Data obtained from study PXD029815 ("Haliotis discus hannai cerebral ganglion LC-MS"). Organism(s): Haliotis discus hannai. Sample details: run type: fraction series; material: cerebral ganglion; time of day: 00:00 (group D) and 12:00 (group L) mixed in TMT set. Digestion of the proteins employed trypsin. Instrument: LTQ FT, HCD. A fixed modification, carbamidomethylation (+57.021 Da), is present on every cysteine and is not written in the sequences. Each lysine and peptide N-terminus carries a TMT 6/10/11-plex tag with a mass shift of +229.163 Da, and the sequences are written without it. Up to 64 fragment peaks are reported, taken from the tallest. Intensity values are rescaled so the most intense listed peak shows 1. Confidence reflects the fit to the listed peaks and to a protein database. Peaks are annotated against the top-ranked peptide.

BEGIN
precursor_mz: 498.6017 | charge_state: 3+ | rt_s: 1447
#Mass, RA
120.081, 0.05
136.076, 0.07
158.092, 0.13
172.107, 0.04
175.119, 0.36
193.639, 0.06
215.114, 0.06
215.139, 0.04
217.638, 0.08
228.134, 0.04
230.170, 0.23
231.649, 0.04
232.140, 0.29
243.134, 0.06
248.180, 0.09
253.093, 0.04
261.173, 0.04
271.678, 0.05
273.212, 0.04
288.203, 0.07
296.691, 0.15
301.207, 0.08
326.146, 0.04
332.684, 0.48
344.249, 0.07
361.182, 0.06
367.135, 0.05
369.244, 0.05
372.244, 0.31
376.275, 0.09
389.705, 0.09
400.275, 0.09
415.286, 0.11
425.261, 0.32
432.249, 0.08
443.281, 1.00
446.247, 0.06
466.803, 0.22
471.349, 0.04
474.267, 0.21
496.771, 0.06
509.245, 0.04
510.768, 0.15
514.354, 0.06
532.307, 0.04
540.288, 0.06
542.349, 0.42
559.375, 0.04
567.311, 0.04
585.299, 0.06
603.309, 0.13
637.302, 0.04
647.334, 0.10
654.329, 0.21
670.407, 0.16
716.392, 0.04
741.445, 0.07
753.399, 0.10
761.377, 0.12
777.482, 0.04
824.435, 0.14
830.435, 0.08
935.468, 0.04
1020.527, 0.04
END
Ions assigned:
  175.119 y_1
  232.140 y_2
  361.182 y_3
  474.267 y_4
  603.309 y_5
  716.392 y_6
  830.435 y_7
  193.639 b_1(2+)
  332.684 b_3(2+)
  389.705 b_4(2+)
  446.247 b_5(2+)
  1020.527 b_6
  510.768 b_6(2+)
  567.311 b_7(2+)
  158.092 y_1-NH3
  215.114 y_2-NH3
  585.299 y_5-H2O
  532.307 b_2-NH3
  647.334 b_3-NH3
  761.377 b_4-NH3
  136.076 immonium Y
  230.170 intact tag
Putative peptide: RYDNLELEGR
Assignment confidence: high
Modifications: only the fixed ones; Formula: C61[13C]4H105N18[15N]O21; Monoisotopic mass: 1492.7837 Da; Error: -0.3 ppm; Explained intensity: 37%; Observed mass: 1492.783 Da; Cleavage: one end was not made by the enzyme